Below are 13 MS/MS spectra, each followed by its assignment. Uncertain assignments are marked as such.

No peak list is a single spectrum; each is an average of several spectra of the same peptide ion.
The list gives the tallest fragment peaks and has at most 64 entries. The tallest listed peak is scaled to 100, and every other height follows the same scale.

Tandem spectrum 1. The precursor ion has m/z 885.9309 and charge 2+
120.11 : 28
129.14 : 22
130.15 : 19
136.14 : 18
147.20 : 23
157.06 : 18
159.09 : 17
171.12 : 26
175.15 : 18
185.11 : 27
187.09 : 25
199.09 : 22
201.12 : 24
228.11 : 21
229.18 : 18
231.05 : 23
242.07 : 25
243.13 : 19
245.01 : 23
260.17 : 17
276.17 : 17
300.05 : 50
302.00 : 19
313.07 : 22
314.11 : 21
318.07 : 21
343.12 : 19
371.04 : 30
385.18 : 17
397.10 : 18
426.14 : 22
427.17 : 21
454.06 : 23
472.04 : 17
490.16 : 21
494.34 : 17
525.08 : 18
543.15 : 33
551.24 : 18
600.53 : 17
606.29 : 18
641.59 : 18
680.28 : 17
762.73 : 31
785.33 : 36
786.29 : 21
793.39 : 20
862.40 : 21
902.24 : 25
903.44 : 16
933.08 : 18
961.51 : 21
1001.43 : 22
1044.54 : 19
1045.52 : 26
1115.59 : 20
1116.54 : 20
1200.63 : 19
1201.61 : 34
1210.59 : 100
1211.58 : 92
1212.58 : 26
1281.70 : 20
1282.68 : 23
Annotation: 147.20 (y1 +K) | 260.17 (y2 +L) | 494.34 (y4 +SF) | 551.24 (y5 +G) | 785.33 (y7 +SF) | 1210.59 (y11) | 1281.70 (y12 +A) | 641.59 (y12(2+)) | 231.05 (b2 +DD) | 318.07 (b3 +S) | 490.16 (b5 +AT) | 129.14 (y1-H2O) | 242.07 (y2-H2O) | 680.28 (y6-H2O) | 300.05 (b3-H2O) | 371.04 (b4-H2O) | 472.04 (b5-H2O) | 543.15 (b6-H2O) | 120.11 (immonium F) | 786.29 (y7 iso1) | 1211.58 (y11 iso1)
Top hit: DDSATAPSQISFGSFLK (0.99)
Matched intensity: 42%; Bond coverage: 9 of 16

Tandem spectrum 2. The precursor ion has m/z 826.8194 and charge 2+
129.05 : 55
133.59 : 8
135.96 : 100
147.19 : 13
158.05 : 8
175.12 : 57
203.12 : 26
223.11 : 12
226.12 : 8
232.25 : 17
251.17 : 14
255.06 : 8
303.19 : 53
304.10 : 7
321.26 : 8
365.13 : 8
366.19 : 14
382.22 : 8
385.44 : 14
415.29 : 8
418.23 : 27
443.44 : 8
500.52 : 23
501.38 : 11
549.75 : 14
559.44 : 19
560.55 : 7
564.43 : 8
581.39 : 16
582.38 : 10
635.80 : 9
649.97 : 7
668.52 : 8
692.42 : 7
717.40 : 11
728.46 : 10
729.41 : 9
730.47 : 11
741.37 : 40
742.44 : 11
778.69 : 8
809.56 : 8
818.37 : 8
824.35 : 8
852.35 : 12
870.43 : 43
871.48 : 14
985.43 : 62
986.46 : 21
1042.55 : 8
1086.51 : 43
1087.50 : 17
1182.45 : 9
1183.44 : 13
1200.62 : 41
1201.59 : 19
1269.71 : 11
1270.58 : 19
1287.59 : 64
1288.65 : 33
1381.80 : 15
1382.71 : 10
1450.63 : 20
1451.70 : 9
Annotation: 232.25 (y2 +GR) | 303.19 (y3 +A) | 418.23 (y4 +D) | 581.39 (y5 +Y) | 741.37 (y6 +C[+57.0215]) | 870.43 (y7 +E) | 985.43 (y8 +D) | 1086.51 (y9 +T) | 1200.62 (y10 +N) | 1287.59 (y11 +S) | 1450.63 (y12 +Y) | 203.12 (b2 +AM) | 366.19 (b3 +Y) | 668.52 (b6 +SNT) | 852.35 (y7-H2O) | 1182.45 (y10-H2O) | 1183.44 (y10-NH3) | 1270.58 (y11-NH3) | 175.12 (a2 or y1) | 135.96 (immonium Y) | 742.44 (y6 iso1) | 871.48 (y7 iso1) | 986.46 (y8 iso1) | 1087.50 (y9 iso1) | 1201.59 (y10 iso1) | 1288.65 (y11 iso1) | 1451.70 (y12 iso1)
Top hit: AMYSNTDEC[+57.0215]YDAGR (0.99)
Matched intensity: 66%; Bond coverage: 11 of 13

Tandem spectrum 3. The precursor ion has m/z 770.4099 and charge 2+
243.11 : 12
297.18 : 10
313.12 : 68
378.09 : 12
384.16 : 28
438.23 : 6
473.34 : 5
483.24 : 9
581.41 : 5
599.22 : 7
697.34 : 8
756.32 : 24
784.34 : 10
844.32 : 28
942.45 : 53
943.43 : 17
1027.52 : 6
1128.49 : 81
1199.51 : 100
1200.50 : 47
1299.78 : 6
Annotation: 473.34 (y4) | 756.32 (y7 +DPA) | 942.45 (y9 +VS) | 1128.49 (y11 +AD) | 1199.51 (y12 +A) | 483.24 (b6) | 697.34 (b8 +DV) | 784.34 (b9 +S) | 313.12 (a4) | 384.16 (a5) | 943.43 (y9 iso1) | 1200.50 (y12 iso1)
Top hit: AVAVAADVSDPAQVAR (0.90)
Matched intensity: 83%; Bond coverage: 7 of 15

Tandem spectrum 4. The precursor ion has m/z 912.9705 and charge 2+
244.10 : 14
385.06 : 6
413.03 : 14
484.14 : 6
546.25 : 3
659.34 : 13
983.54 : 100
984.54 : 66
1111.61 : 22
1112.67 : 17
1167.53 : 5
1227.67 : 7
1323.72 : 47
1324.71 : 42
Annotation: 983.54 (y9) | 1111.61 (y10 +K) | 1323.72 (y12 +PD) | 1167.53 (b11) | 413.03 (b4-H2O) | 484.14 (b5-H2O) | 984.54 (y9 iso1) | 1112.67 (y10 iso1) | 1324.71 (y12 iso1)
Top hit: EDGEAPDKPLDITVIGR (0.90)
Matched intensity: 88%; Bond coverage: 4 of 16

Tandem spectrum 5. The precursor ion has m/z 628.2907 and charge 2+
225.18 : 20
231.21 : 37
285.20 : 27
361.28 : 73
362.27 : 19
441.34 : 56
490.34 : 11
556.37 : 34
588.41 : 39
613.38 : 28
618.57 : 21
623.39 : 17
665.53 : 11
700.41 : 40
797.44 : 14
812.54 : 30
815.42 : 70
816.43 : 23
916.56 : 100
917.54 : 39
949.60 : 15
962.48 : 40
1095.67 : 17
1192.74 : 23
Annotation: 441.34 (y3 +FFK) | 556.37 (y4 +D) | 916.56 (y7 +FNV) | 700.41 (b6) | 815.42 (b7 +D) | 962.48 (b8 +F) | 797.44 (b7-H2O) | 816.43 (b7 iso1) | 917.54 (y7 iso1)
Top hit: DSHFNVDFFK (0.90)
Matched intensity: 52%; Bond coverage: 4 of 9

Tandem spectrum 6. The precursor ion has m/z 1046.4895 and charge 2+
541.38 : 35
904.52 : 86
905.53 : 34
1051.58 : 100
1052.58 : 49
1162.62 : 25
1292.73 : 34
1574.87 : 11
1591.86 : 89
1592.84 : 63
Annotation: 904.52 (y8) | 1051.58 (y9 +F) | 1292.73 (y11 +LQ) | 1591.86 (y14 +PSD) | 1162.62 (y10-NH3) | 1574.87 (y14-NH3 or b14-H2O) | 905.53 (y8 iso1) | 1052.58 (y9 iso1)
Top hit: ELEEPSDLQFSSTEQQPK (0.90)
Matched intensity: 81%; Bond coverage: 4 of 17

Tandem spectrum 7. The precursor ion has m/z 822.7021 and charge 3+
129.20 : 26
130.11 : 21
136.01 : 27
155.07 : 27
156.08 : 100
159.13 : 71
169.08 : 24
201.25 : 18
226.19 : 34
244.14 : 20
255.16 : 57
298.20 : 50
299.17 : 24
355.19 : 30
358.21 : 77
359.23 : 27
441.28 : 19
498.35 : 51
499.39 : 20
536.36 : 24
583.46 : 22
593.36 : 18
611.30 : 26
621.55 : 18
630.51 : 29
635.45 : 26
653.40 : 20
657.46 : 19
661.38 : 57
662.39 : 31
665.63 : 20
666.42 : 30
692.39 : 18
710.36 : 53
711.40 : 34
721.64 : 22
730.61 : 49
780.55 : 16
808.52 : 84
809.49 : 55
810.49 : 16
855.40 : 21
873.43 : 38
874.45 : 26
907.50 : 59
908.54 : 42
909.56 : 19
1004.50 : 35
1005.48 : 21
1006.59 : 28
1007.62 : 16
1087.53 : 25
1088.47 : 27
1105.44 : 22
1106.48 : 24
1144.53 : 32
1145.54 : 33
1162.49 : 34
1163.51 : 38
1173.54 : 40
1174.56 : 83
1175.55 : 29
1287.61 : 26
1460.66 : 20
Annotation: 156.08 (y1 +H) | 255.16 (y2 +V) | 441.28 (y4 +SV) | 498.35 (y5 +G) | 661.38 (y6 +Y) | 808.52 (y7 +F) | 907.50 (y8 +V) | 1006.59 (y9 +V) | 1106.48 (b9) | 1163.51 (b10 +G) | 666.42 (b12(2+) +PA) | 1460.66 (b13 +E) | 730.61 (b13(2+)) | 780.55 (b14(2+) +V) | 1088.47 (b9-H2O) | 657.46 (b12-H2O(2+)) | 1004.50 (b18-H2O(2+)) | 136.01 (immonium Y) | 499.39 (y5 iso1) | 662.39 (y6 iso1) | 809.49 (y7 iso1) | 908.54 (y8 iso1) | 1007.62 (y9 iso1)
Top hit: EDDN[+0.9840]HVYMTGPAEVVFYGSVVH (0.99)
Matched intensity: 42%; Bond coverage: 11 of 21

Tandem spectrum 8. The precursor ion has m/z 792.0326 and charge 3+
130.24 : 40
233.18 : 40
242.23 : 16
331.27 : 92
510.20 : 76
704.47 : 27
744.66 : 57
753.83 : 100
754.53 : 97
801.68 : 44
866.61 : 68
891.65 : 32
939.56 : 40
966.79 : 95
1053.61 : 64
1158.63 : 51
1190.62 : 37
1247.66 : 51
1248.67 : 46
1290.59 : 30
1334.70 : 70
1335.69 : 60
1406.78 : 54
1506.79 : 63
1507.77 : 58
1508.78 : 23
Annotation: 331.27 (y3 +LAK) | 1053.61 (y9) | 1190.62 (y10 +H) | 1247.66 (y11 +G) | 1334.70 (y12 +S) | 1506.79 (y14 +TA) | 704.47 (y19(3+)) | 753.83 (y14(2+) or y20(3+)) | 1248.67 (y11 iso1) | 1335.69 (y12 iso1) | 1507.77 (y14 iso1)
Top hit: DFYNSQLTASGHDYDDTLLAK (0.90)
Matched intensity: 47%; Bond coverage: 7 of 20

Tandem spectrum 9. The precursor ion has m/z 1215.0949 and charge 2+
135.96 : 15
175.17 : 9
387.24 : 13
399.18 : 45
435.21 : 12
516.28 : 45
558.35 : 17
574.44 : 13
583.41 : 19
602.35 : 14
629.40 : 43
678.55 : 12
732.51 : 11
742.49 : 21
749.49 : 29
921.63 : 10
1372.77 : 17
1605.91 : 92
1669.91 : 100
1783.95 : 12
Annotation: 749.49 (y7) | 1372.77 (y12) | 1669.91 (y15 +PSL) | 435.21 (b4) | 558.35 (y5-NH3) | 516.28 (b5-H2O) | 629.40 (b6-H2O) | 742.49 (b7-H2O) | 732.51 (a7 or y7-NH3)
Top hit: EM[+15.9949]ASVLLPSLSM[+15.9949]ELFSSEDIAK (0.60)

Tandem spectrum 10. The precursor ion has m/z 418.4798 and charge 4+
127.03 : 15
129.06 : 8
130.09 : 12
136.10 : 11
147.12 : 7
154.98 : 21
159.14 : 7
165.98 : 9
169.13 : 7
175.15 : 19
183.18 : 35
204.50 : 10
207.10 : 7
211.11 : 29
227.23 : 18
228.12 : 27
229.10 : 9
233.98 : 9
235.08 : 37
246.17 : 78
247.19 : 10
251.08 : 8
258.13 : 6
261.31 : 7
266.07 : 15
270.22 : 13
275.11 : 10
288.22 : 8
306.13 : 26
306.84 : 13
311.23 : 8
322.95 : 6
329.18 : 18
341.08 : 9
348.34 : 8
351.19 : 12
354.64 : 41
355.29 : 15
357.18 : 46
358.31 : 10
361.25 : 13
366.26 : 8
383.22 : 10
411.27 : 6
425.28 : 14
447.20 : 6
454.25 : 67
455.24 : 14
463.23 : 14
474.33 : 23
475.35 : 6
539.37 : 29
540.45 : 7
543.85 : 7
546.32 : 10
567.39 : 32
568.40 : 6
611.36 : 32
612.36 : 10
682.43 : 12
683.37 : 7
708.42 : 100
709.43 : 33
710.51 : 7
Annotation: 175.15 (y1 +R) | 246.17 (y2 +A) | 361.25 (y3 +D) | 474.33 (y4 +L) | 611.36 (y5 +H) | 708.42 (y6 +P) | 411.27 (y7(2+) +I) | 357.18 (b3 +ARE) | 454.25 (b4 +P) | 567.39 (b5 +L) | 543.85 (y10-H2O(2+)) | 211.11 (b2-NH3) | 329.18 (a3) | 539.37 (a5) | 358.31 (b3 iso1) | 455.24 (b4 iso1) | 475.35 (y4 iso1) | 568.40 (b5 iso1) | 612.36 (y5 iso1) | 709.43 (y6 iso1)
Top hit: AREPLEGPIPHLDAR (0.99)
Matched intensity: 51%; Bond coverage: 10 of 14

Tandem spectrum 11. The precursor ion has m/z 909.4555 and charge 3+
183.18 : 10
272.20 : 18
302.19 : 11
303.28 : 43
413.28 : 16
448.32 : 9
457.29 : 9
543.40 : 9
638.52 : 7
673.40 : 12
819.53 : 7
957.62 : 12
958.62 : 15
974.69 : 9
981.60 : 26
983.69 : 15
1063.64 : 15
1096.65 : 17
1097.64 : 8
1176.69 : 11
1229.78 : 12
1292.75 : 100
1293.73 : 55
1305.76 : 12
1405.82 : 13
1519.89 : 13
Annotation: 303.28 (y2 +KR) | 981.60 (y8) | 1096.65 (y9 +D) | 1292.75 (y11 +PV) | 1405.82 (y12 +L) | 1519.89 (y13 +N) | 302.19 (b3 +ETA) | 413.28 (b4-H2O) | 1097.64 (y9 iso1) | 1293.73 (y11 iso1)
Top hit: ETAEAFLSSTGLNLPVDYSVDVDKR (0.90)
Matched intensity: 62%; Bond coverage: 7 of 24

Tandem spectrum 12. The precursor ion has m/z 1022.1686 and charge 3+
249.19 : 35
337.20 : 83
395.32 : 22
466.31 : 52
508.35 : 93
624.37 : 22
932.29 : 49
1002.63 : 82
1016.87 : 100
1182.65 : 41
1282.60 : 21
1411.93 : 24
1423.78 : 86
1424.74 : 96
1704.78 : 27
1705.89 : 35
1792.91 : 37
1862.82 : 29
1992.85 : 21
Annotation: 466.31 (y4) | 1423.78 (y12) | 1704.78 (y15 +GSH) | 1862.82 (y17 +AS) | 932.29 (y17(2+)) | 1411.93 (y26(2+)) | 1705.89 (y15 iso1)
Top hit: AVAHQPVSVAIEASGSHFQFYSEGVFSGR (0.60)

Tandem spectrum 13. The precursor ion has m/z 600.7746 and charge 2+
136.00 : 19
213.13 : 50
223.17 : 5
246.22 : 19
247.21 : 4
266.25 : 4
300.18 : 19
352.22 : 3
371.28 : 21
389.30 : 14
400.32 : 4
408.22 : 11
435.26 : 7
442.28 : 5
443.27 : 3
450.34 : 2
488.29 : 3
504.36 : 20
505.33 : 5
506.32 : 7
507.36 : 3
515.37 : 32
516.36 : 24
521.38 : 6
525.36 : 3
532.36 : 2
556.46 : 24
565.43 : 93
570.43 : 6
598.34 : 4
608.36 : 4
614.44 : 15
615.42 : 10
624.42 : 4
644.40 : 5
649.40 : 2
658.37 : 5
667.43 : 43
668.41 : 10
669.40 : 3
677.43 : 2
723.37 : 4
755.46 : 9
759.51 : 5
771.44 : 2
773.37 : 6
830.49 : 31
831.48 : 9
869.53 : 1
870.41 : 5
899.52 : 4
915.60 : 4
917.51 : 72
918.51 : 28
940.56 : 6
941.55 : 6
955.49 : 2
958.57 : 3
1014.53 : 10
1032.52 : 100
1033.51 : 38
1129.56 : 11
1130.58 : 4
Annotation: 389.30 (y3 +ELK) | 504.36 (y4 +D) | 667.43 (y5 +Y) | 830.49 (y6 +Y) | 917.51 (y7 +S) | 1032.52 (y8 +D) | 1129.56 (y9 +P) | 565.43 (y9(2+)) | 371.28 (b4) | 941.55 (b8) | 649.40 (y5-H2O) | 899.52 (y7-H2O) | 1014.53 (y8-H2O) | 556.46 (y9-H2O(2+)) | 266.25 (b3-H2O) | 506.32 (a5) | 136.00 (immonium Y) | 505.33 (y4 iso1) | 668.41 (y5 iso1) | 831.48 (y6 iso1) | 918.51 (y7 iso1) | 1033.51 (y8 iso1) | 1130.58 (y9 iso1)
Top hit: APDSYYDELK (0.99)
Matched intensity: 65%; Bond coverage: 8 of 9

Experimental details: The sample was obtained from Zea mays. The fragmentation method was HCD. Fragment m/z values are accurate only to about 0.5.